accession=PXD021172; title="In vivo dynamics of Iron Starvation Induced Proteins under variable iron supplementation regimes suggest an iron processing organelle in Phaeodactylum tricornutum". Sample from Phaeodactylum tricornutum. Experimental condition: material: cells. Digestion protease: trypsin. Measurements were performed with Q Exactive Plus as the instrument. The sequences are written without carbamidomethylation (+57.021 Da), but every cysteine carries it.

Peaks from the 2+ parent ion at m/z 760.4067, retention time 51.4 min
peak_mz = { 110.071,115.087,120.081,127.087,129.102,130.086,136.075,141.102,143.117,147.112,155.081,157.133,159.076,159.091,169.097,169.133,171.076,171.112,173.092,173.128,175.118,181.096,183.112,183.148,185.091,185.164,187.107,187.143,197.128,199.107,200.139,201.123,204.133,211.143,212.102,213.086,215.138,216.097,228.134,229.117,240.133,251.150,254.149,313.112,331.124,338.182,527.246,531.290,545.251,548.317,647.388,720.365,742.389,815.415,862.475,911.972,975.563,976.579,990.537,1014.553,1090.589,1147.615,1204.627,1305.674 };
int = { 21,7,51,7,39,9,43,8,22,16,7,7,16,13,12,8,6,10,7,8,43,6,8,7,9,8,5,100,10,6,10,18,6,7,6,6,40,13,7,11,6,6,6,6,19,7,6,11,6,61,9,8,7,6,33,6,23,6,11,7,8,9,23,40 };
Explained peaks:
y1 175.12
y2 338.18
y4 548.32
y5 647.39
y7 862.48
y8 975.56
y9 1090.59
y10 1147.62
y11 1204.63
y12 1305.67
b2 215.14
b6 545.25
y4-17 531.29
b2-18 197.13
b6-18 527.25
a2 187.14
internal TG 159.08
internal PL-28 183.15
internal DL-28 201.12
internal PL 211.14
internal TN 216.10
internal DL 229.12
internal TGGD 331.12
Y immonium 136.08
Rank 1: TITGGDLTNVPLYR
Match confidence: 0.99
Calculated monoisotopic mass: 1518.8042 Da | Mass error: -3.5 ppm | Explained intensity: 58% | Cleavages seen: 10 of 13 | Protein: YCII-related domain-containing protein (PHATR_44072, B5Y595) | Observed mass: 1518.799 Da